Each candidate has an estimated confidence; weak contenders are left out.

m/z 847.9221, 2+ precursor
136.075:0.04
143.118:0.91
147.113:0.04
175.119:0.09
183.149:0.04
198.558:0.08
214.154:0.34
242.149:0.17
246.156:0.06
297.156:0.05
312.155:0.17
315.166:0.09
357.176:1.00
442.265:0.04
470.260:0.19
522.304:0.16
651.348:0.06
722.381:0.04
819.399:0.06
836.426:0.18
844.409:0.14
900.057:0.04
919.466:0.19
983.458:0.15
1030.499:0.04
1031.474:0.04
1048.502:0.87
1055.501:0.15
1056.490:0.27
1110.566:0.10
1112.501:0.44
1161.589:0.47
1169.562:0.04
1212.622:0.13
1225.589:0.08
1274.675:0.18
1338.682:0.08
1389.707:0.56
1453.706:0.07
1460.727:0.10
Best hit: (cam)-LADLIEM(ox)NAEYIAR (0.70)
Observed mass: 1693.830 Da
Annotated peaks: 175.119: y(1) | 246.156: y(2) | 522.304: y(4) | 651.348: y(5) | 722.381: y(6) | 836.426: y(7) | 983.458: y(8) | 1112.501: y(9) | 1225.589: y(10) | 1338.682: y(11) | 1453.706: y(12) | 242.149: b(2) | 357.176: b(3) | 470.260: b(4) | 819.399: y(7)-NH3 | 919.466: y(8)-CH4SO | 1048.502: y(9)-CH4SO | 1161.589: y(10)-CH4SO | 1274.675: y(11)-CH4SO | 1389.707: y(12)-CH4SO | 143.118: a(1) | 214.154: a(2) | 442.265: a(4) | 136.075: Y immonium

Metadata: Sample source (organism): Schistosoma mansoni. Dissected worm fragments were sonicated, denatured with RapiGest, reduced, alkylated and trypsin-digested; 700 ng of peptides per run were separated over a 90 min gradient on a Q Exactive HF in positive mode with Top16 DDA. Experimental condition: material: esophageal fragment of adult worm; time: adult, 45 days after mouse infection. Peptides were generated by digestion with trypsin. Data were collected on Q Exactive HF.